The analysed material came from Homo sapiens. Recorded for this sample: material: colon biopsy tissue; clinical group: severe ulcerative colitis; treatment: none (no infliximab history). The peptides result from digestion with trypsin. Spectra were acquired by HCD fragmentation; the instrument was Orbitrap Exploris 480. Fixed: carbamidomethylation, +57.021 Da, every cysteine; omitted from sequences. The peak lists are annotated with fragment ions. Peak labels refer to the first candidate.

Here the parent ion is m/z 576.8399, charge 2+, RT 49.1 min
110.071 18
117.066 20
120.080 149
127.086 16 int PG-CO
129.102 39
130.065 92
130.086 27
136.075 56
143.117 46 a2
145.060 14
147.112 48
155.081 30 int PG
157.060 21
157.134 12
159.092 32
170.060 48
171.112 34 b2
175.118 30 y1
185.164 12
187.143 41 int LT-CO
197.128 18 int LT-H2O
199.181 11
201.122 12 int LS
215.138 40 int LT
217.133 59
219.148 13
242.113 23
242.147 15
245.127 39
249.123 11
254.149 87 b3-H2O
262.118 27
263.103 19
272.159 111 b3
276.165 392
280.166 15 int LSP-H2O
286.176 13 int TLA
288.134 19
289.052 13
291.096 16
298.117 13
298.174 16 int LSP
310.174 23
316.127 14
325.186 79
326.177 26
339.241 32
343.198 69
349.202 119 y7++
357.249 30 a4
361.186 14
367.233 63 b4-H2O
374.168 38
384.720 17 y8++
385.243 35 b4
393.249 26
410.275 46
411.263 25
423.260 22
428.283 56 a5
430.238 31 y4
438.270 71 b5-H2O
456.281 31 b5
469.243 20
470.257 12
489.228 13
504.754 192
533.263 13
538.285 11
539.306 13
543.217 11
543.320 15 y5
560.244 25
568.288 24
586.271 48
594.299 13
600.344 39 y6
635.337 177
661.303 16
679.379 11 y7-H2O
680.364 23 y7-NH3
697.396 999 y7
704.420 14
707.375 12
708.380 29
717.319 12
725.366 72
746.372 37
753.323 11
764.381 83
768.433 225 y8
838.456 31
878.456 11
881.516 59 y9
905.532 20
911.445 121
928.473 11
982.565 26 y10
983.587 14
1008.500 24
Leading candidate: GLTLAPGLSPAR
Confidence: 0.99
Chemical formula: C51H89N15O15
Intensity explained: 46%
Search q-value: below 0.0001
Protein's organism: Homo sapiens
Measured neutral mass: 1151.665 Da